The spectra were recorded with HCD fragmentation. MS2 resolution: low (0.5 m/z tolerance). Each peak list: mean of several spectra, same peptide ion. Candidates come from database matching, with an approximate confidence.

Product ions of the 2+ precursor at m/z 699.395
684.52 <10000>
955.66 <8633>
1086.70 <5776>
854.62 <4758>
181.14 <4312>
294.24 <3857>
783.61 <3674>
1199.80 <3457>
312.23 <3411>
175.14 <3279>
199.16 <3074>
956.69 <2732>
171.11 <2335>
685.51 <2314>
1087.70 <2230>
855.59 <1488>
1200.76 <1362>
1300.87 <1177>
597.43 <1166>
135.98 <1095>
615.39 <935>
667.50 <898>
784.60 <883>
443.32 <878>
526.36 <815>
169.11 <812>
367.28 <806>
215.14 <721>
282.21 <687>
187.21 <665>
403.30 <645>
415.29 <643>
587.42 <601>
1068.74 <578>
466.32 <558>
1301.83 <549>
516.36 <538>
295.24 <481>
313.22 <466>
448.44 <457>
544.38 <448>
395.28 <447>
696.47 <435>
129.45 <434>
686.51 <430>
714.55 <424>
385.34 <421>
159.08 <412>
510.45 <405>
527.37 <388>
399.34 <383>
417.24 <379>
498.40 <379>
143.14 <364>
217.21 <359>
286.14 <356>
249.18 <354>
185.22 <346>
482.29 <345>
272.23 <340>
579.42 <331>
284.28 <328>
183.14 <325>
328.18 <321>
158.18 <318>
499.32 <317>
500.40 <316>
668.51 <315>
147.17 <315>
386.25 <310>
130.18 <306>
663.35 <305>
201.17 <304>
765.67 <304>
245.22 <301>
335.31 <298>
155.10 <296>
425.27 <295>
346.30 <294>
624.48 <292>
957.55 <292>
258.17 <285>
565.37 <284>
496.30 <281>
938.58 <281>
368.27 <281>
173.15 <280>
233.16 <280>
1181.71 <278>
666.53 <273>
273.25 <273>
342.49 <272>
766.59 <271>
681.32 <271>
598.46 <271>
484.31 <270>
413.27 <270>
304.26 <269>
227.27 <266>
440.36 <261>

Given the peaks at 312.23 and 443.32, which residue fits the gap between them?
The gap amounts to 131.09; the matching residue is methionine (M) at residue mass 131.04.

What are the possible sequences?
PTLMTAVPAILDR [0.99]

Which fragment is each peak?
684.52 is y6, 955.66 is y9, 1086.70 is y10, 854.62 is y8, 181.14 is b2-18, 294.24 is b3-18, 783.61 is y7, 1199.80 is y11, 312.23 is b3, 175.14 is y1, 199.16 is b2, 956.69 is y9 isotope, 171.11 is a2, 685.51 is y6 isotope, 1087.70 is y10 isotope, 855.59 is y8 isotope, 1200.76 is y11 isotope, 1300.87 is y12, 597.43 is b6-18, 615.39 is b6, 667.50 is y6-17, 784.60 is y7 isotope, 443.32 is b4, 526.36 is b5-18, 403.30 is y3, 415.29 is a4, 587.42 is y5, 1068.74 is y10-18, 1301.83 is y12 isotope, 544.38 is b5, 696.47 is b7-18, 714.55 is b7, 385.34 is y3-18, 498.40 is y4-18, 272.23 is y2-18, 284.28 is a3, 158.18 is y1-17, 668.51 is y6-17 isotope, 425.27 is b4-18, 938.58 is y9-17, 1181.71 is y11-18, 666.53 is y6-18, 598.46 is b6-18 isotope